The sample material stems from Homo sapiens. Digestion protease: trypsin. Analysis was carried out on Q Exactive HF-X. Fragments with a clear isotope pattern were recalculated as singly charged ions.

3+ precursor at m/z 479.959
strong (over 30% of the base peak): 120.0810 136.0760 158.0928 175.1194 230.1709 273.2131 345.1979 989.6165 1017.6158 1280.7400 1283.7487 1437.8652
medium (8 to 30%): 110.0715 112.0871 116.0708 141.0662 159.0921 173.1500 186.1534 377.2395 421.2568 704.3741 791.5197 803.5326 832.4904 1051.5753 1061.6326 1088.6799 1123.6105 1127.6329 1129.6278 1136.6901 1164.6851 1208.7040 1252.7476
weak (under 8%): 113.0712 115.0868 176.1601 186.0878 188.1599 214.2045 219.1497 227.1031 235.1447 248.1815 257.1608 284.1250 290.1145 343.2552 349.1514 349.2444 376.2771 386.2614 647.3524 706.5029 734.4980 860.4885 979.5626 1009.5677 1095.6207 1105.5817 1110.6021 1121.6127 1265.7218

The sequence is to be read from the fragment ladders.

Since the precursor at m/z 479.959 has charge 3+, its neutral mass is 1436.855 Da.

The y series goes from the C-terminus, and its starting value is water plus a proton (19.018):
y1 175.1194: +156.1016 = R
y3 421.2568: +246.1374 = maybe F + V; order not shown
y5 647.3524: +226.0956 = maybe E + P; order not shown
y6 704.3741: +57.0217 = G
y7 1061.6326: +357.2585 = K(+229.16)
Step from the final y ion to the whole peptide (MH+): 376.23 = F with the terminal +229.16

b series | from N-terminus | start H+ (1.007):
b1 377.2395: +376.2322 = F with the terminal +229.16
b2 734.4980: +357.2585 = K(+229.16)
b3 791.5197: +57.0217 = G
b5 1017.6158: +226.0961 = maybe E + P; order not shown
b6 1164.6851: +147.0693 = F
From: last b ion; to: whole peptide (MH+ - H2O); difference: 255.17 = maybe R + V; order not shown

From b 1164.6851, y 175.1194 and the neutral mass: 99.07 = V

Combined: [TMT6plex]-FK[TMT6plex]G(226.0961 Da)FVR. These steps give only the mass of each gap.

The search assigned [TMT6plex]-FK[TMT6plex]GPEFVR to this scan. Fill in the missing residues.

PE weighs 226.095, for the gap of 226.0961.
Calculated mass 1436.855 Da; observed 1436.855 Da.

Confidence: 99%
Interpreted peaks: {"Imm-R-NH3": 112.0871, "Imm-F": 120.0810, "y1-NH3": 158.0928, "y1": 175.1194, "tag ion": 230.1709, "y2-NH3": 257.1608, "internal-GPE": 284.1250, "a1": 349.2444, "b1": 377.2395, "y3": 421.2568, "y5": 647.3524, "y6": 704.3741, "a2": 706.5029, "b2": 734.4980, "b3": 791.5197, "a5": 989.6165, "b5": 1017.6158, "y7": 1061.6326, "a6": 1136.6901, "b6": 1164.6851, "prec": 1437.8652}